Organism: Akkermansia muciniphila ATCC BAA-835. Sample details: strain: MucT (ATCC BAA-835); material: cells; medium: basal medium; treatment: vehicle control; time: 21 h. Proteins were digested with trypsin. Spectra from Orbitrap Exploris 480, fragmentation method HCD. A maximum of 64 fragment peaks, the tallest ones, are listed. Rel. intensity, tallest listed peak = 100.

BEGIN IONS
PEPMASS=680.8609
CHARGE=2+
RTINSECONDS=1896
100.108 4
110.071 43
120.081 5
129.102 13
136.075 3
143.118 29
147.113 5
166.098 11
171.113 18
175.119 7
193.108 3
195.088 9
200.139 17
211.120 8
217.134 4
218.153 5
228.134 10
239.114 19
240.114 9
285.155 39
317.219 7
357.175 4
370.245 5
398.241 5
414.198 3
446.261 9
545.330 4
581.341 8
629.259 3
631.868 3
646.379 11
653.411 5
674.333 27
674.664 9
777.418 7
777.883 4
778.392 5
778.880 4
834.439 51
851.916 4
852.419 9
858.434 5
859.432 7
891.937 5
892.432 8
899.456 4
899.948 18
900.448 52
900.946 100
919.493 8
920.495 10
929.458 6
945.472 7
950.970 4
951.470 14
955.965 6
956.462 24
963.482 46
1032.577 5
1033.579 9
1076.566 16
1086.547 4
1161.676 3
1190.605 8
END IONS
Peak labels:
mz,ion
147.11,y1 +K
218.15,y2 +A
317.22,y3 +V
446.26,y4 +E
545.33,y5 +V
646.38,y6 +T
777.42,y7 +M
834.44,y8 +G
963.48,y9 +E
1076.57,y10 +L
1190.61,y11 +N
171.11,b2 +GI
285.16,b3 +N
398.24,b4 +L
129.10,y1-H2O
200.14,y2-H2O
945.47,y9-H2O
143.12,a2
370.25,a4
357.18,int(NLE)
414.20,int(NLEG)
Peptide: GINLEGMTVEVAK
Confidence: almost certain, 99%
Modifications: none; Formula: C58H101N15O20S; Precursor error: +0.3 ppm; Backbone bonds with an ion: 11 of 12; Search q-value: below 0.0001; Species: Akkermansia muciniphila; Stretches of unproven order: G1-I2